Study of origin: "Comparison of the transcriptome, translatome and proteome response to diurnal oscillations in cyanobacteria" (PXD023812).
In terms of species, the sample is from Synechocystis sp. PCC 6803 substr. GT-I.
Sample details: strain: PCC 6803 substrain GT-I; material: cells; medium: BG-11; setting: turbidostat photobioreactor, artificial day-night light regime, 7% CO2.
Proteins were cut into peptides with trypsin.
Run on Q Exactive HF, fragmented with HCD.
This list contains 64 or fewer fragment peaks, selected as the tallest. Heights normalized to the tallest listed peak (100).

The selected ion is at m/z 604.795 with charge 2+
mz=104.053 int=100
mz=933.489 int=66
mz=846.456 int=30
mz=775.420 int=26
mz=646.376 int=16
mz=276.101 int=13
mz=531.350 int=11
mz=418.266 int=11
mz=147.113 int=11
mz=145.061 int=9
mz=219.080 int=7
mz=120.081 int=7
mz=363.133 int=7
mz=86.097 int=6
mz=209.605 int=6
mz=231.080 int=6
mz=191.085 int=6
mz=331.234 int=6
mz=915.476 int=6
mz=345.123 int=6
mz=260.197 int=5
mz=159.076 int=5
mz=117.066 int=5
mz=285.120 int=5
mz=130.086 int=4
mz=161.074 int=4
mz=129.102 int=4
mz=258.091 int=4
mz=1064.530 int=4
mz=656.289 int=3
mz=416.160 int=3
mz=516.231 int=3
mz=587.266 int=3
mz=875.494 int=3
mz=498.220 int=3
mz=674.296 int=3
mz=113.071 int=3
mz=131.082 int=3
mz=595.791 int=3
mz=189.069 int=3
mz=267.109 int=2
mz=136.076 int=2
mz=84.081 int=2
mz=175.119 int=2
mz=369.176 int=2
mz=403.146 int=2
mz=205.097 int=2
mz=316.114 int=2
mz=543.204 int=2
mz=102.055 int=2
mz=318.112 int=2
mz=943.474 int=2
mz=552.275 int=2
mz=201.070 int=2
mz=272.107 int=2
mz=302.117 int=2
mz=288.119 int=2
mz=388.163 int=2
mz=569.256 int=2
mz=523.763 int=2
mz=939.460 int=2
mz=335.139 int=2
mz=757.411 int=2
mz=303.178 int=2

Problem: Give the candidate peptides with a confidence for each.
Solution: {"SGMSAEDLSALK": "99%"}

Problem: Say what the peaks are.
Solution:
84.081: immonium K-NH3
86.097: immonium L/I
102.055: immonium E
104.053: immonium M
117.066: a2
129.102: y1-H2O
130.086: y1-NH3
131.082: int(SA-CO)
145.061: b2
147.113: y1
159.076: int(SA)
161.074: int(GM-CO)
189.069: int(GM)
191.085: int(MS-CO)
201.070: int(MS-H2O)
219.080: int(MS)
258.091: b3-H2O
260.197: y2
276.101: b3
288.119: int(SAE)
316.114: int(AED)
331.234: y3
335.139: a4
345.123: b4-H2O
363.133: b4
403.146: int(SAED)
416.160: b5-H2O
418.266: y4
523.763: y10-H2O 2+
531.350: y5
552.275: y11-H2O 2+
595.791: precursor-H2O 2+
646.376: y6
757.411: y7-H2O
775.420: y7
846.456: y8
915.476: y9-H2O
933.489: y9
1064.530: y10

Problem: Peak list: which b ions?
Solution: b2, b3 and b4.